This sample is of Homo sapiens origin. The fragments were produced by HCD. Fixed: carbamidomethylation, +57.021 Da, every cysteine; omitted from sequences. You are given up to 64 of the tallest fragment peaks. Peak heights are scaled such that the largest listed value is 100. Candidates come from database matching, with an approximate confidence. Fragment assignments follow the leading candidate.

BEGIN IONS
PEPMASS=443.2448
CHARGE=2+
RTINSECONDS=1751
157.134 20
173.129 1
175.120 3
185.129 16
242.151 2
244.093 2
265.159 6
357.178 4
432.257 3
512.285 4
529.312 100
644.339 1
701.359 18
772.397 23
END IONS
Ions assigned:
* 175.12 = y1 +R
* 432.26 = y4 +GSI
* 529.31 = y5 +P
* 265.16 = y5++
* 644.34 = y6 +D
* 701.36 = y7 +G
* 772.40 = y8 +A
* 185.13 = b2 +IA
* 242.15 = b3 +G
* 357.18 = b4 +D
* 512.29 = y5-NH3
* 157.13 = a2
* 244.09 = int(AGD)
Proposed sequence: IAGDPGSIR (0.99)
Mods: none
Calculated monoisotopic mass: 884.4716 Da
Bond coverage: 6 of 8